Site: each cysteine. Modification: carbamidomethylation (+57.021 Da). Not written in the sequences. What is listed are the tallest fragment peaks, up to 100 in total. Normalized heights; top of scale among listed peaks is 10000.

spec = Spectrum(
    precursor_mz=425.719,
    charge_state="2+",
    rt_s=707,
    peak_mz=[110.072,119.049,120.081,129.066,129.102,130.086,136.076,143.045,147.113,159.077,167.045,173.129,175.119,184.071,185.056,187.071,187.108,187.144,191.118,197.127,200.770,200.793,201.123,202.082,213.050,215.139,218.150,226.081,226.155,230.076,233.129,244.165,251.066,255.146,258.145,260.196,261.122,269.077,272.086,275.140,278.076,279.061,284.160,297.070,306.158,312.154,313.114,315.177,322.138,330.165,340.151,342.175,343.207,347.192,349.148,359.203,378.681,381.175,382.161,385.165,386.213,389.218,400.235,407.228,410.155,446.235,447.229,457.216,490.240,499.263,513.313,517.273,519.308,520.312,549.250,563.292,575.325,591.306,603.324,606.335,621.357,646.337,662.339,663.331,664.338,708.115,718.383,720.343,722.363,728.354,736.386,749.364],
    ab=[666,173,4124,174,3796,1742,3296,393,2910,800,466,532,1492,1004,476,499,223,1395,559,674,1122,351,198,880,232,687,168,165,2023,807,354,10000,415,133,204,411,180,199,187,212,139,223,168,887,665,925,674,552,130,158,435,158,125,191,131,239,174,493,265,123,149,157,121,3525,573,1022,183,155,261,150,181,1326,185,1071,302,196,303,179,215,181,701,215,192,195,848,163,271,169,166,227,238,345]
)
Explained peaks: 147.113 y1 +K, 244.165 y2 +P, 407.228 y3 +Y, 520.312 y4 +L, 621.357 y5 +T, 736.386 y6 +D, 230.076 b2 +ND, 129.102 y1-H2O, 130.086 y1-NH3, 226.155 y2-H2O, 389.218 y3-H2O, 718.383 y6-H2O, 213.050 b2-NH3, 313.114 b3-H2O, 202.082 a2, 187.144 int TL-CO, 197.127 int TL-H2O, 215.139 int TL, 233.129 int YP-CO, 261.122 int YP, 312.154 int DTL-H2O, 330.165 int DTL, 136.076 imm Y
Peptide call: NDTLYPK 0.99
Elemental formula: C38H59N9O13 | Backbone bonds with an ion: 6 of 6 | Order not fixed by the main ion series: none
Probably co-isolated: DAFASPSR (2+, m/z 425.71): 175.119 y1, 187.071 b2, 359.203 y3, 446.235 y4, 517.273 y5, 664.338 y6

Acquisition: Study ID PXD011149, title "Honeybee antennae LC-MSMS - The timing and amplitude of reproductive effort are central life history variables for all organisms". Derived from Apis mellifera. Protease: trypsin. Acquisition was done on Q Exactive.